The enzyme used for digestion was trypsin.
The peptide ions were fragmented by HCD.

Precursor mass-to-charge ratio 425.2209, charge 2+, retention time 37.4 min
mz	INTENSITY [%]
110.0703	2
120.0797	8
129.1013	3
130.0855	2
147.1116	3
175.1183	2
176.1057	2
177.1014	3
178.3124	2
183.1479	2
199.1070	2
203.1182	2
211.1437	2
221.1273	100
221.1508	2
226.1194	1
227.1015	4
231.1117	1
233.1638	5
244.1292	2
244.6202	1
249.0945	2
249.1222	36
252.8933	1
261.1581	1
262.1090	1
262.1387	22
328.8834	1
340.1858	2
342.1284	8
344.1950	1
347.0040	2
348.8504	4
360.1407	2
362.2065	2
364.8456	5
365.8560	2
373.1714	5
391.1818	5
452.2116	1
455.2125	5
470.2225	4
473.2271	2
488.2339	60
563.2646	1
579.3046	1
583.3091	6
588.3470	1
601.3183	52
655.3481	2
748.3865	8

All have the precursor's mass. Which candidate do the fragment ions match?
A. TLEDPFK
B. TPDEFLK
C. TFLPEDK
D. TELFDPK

Pick C, TFLPEDK.

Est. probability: 99%
Interpreted peaks: immonium F (120.08); y1-H2O (129.10); y1-NH3 (130.09); y1 (147.11); internal LP-CO (183.15); internal PE-CO (199.11); internal LP (211.14); a2 (221.13); internal PE (227.10); b2-H2O (231.11); internal FL-CO (233.16); y2-H2O (244.13); y4 2+ (244.62); b2 (249.12); internal FL (261.16); y2 (262.14); internal LPE (340.19); internal PED (342.13); b3-H2O (344.20); b3 (362.21); y3-H2O (373.17); y3 (391.18); internal LPED (455.21); y4-H2O (470.22); y4 (488.23); y5-H2O (583.31); y5 (601.32); y6 (748.39)